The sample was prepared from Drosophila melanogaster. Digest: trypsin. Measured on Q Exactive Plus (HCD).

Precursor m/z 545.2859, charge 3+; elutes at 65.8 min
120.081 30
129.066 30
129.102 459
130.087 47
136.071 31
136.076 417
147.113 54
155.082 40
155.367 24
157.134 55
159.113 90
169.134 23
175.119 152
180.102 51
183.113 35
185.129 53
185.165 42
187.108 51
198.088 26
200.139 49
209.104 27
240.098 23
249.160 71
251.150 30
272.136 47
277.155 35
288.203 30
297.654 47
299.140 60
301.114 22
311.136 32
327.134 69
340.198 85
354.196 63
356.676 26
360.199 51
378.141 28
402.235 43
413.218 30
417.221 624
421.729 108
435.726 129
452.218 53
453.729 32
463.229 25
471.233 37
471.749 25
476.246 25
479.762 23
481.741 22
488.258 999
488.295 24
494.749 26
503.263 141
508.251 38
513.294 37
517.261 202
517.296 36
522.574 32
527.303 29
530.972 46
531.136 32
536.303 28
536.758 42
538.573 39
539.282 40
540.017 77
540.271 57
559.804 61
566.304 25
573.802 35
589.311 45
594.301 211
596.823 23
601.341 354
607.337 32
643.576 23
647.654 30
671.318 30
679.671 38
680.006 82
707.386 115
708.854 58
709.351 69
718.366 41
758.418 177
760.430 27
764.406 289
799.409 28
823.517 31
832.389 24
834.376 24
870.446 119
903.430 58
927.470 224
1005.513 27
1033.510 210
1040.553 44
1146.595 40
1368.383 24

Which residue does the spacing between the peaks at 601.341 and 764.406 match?
The spacing comes out at 163.065. That corresponds to tyrosine (Y), residue mass 163.063.

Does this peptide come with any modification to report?
No, none.

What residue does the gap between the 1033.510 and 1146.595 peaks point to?
The gap comes to 113.085. The residue that fits is leucine or isoleucine (L/I), residue mass 113.084.

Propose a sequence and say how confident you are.
AKQEHIYYIAGANR
Posterior probability: 0.99

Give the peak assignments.
129.066 (int(AG)), 136.076 (imm(Y)), 157.134 (int(IA-CO)), 175.119 (y1), 183.113 (b2-NH3), 185.129 (int(IA)), 200.139 (b2), 249.160 (int(IY-CO)), 251.150 (int(HI)), 272.136 (y2-NH3), 277.155 (int(IY)), 297.654 (b5^2+), 299.140 (int(YY-CO)), 327.134 (int(YY)), 354.196 (b6^2+), 360.199 (y3), 417.221 (y4), 435.726 (b7^2+), 471.233 (y5-NH3), 488.258 (y5), 508.251 (b8-H2O^2+), 517.261 (b8^2+), 539.282 (parent-H2O^3+), 566.304 (a5), 573.802 (b9^2+), 589.311 (y10^2+), 594.301 (b5), 601.341 (y6), 707.386 (b6), 708.854 (y12-H2O^2+), 709.351 (y12-NH3^2+), 764.406 (y7), 870.446 (b7), 927.470 (y8), 1005.513 (a8), 1033.510 (b8), 1040.553 (y9), 1146.595 (b9)

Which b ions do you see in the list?
b2, b5, b6, b7, b8 and b9.